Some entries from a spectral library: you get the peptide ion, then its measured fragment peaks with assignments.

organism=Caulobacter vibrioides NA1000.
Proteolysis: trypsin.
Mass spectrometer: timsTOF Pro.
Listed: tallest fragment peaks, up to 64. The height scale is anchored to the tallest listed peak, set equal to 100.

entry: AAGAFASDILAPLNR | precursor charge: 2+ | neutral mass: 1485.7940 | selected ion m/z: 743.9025
M/Z,Relative,annotation
271.135,7,b4
319.174,9,
330.141,5,
342.173,8,
347.166,11,
373.186,16,
390.213,10,a5
418.206,35,b5
444.221,14,
461.119,5,
461.247,6,a6
471.233,5,b6-H2O
476.249,6,
485.217,7,
489.246,15,b6
499.297,100,y4
505.255,6,
505.277,8,
546.710,6,
558.271,9,b7-H2O
564.668,11,
570.332,72,y5
572.763,8,
608.835,7,y11^2
646.333,8,
655.289,8,
655.845,8,
662.315,7,
669.333,6,
670.340,11,
670.833,8,
673.288,5,b8-H2O
673.376,5,
683.419,69,y6
691.300,21,b8
721.851,7,
775.386,7,
776.388,7,
786.368,21,b9-H2O
796.497,39,y7
797.519,6,
802.417,8,
805.399,10,
899.446,5,
899.469,12,b10-H2O
911.530,19,y8
917.465,18,b10
955.563,7,
988.506,14,b11
998.555,44,y9
999.598,11,
1012.533,10,
1012.576,5,
1029.446,7,
1069.603,28,y10
1154.569,10,
1216.671,6,y11
1217.670,13,
1287.658,10,
1291.672,10,
1315.608,9,
1467.691,14,
1486.714,34,
1486.802,45,precursor
Match confidence: 0.99

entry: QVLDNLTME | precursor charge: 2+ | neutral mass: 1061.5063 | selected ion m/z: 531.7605
M/Z,Relative,annotation
231.098,17,
261.087,11,y2-H2O
279.098,27,y2
297.183,12,
311.167,24,
311.176,11,
343.160,18,int LDN
344.804,14,
345.168,12,
359.152,14,
361.195,12,
364.251,10,
370.210,13,
375.194,25,
380.148,10,y3
383.703,15,
414.229,16,
421.207,13,
426.193,23,
428.249,12,a4
433.205,11,
438.232,34,b4-H2O
445.202,24,
456.244,28,b4
456.262,16,
457.233,11,
470.217,20,
484.233,21,
485.720,10,
521.254,10,
523.725,12,
536.247,18,
539.280,13,
548.306,15,
549.261,10,
552.273,32,b5-H2O
553.256,18,b5-NH3
557.292,21,
570.290,48,b5
601.292,12,
633.346,13,
655.373,31,a6
665.351,36,
666.343,51,b6-NH3
669.253,11,
671.329,36,
683.371,33,b6
701.384,11,
710.365,16,
710.384,11,
711.373,16,
721.362,10,
736.335,15,
737.328,15,
748.401,23,
749.382,45,
750.408,11,
756.411,15,
757.360,11,
766.408,100,b7-H2O
767.379,14,
769.391,13,
781.407,42,
782.428,16,
Match confidence: 0.98